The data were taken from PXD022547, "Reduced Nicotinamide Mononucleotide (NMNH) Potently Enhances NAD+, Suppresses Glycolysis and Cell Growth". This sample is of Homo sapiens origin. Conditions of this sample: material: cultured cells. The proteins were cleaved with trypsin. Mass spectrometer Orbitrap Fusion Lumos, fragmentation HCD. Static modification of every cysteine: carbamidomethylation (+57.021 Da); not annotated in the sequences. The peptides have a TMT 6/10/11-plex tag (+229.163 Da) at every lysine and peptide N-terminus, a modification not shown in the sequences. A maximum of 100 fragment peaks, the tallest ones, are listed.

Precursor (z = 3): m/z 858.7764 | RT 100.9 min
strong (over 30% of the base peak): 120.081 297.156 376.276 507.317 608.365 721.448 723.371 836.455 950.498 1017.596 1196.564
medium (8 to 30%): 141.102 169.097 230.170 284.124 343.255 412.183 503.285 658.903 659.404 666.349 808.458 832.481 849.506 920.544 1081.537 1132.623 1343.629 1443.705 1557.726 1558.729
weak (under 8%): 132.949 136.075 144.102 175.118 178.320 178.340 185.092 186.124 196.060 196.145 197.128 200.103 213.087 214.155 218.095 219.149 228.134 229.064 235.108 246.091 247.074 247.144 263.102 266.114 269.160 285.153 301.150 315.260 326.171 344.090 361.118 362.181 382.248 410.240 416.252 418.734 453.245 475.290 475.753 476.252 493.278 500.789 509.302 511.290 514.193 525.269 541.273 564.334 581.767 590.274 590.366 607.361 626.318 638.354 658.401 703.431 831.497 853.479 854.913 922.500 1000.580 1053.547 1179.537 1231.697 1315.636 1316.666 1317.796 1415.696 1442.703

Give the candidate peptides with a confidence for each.
LCYGLNMDFVDPAQITMK [confident]

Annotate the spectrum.
* 376.276 = y1
* 507.317 = y2
* 608.365 = y3
* 721.448 = y4
* 849.506 = y5
* 920.544 = y6
* 1017.596 = y7
* 509.302 = y7++
* 1132.623 = y8
* 1231.697 = y9
* 343.255 = b1
* 503.285 = b2
* 666.349 = b3
* 723.371 = b4
* 836.455 = b5
* 950.498 = b6
* 1081.537 = b7
* 1196.564 = b8
* 1343.629 = b9
* 1442.703 = b10
* 1557.726 = b11
* 703.431 = y4-H2O
* 831.497 = y5-H2O
* 832.481 = y5-NH3
* 416.252 = y5-H2O++
* 1000.580 = y7-NH3
* 500.789 = y7-NH3++
* 1179.537 = b8-NH3
* 315.260 = a1
* 475.290 = a2
* 638.354 = a3
* 808.458 = a5
* 922.500 = a6
* 1053.547 = a7
* 1315.636 = a9
* 141.102 = internal PA-CO
* 169.097 = internal PA
* 185.092 = internal DP-CO
* 200.103 = internal AQ
* 213.087 = internal DP
* 218.095 = internal NM-CO
* 219.149 = internal FV-CO
* 228.134 = internal LN
* 235.108 = internal DF-CO
* 246.091 = internal NM
* 247.074 = internal MD
* 247.144 = internal FV
* 263.102 = internal DF
* 284.124 = internal DPA
* 297.156 = internal PAQ
* 361.118 = internal NMD
* 410.240 = internal PAQI
* 412.183 = internal DPAQ
* 511.290 = internal PAQIT
* 120.081 = imm F
* 136.075 = imm Y
* 230.170 = whole tag
* 1443.705 = b10 13C
* 1558.729 = b11 13C

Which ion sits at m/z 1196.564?
Ion: b8. m/z: 1196.564. Corresponds to the first 8 residues (LCYGLNMD), charge 1+.

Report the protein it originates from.
Ribonucleoside-diphosphate reductase large subunit (RRM1, P23921), residues 25 to 42.

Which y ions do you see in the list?
y1, y2, y3, y4, y5, y6, y7, y8 and y9.